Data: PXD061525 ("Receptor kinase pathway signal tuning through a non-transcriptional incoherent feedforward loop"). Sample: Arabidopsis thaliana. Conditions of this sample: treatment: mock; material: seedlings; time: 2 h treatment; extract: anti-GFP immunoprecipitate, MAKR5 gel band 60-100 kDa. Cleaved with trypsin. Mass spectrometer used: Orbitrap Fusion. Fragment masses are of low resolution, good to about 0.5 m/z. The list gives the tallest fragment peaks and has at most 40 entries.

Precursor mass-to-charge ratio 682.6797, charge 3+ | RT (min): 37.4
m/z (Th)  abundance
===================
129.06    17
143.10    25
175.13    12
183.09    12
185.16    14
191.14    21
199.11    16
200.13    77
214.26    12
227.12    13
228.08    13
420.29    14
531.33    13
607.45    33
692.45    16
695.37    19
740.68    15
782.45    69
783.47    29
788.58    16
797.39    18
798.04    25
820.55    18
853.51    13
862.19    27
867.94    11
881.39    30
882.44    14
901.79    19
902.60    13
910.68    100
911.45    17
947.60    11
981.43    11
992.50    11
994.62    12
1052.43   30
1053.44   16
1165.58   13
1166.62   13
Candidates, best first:
  SMGYGEKDLALVSFQSVSK - 0.90
Mods: none; Error: +1.6 ppm; Neutral mass: 2045.017 Da
Fragment annotation:
  420.29 y4
  695.37 y6
  782.45 y7
  881.39 y8
  994.62 y9
  981.43 b9
  1052.43 b10
  1165.58 b11
  129.06 y1-18
  191.14 a2
  783.47 y7+i
  882.44 y8+i
  1053.44 b10+i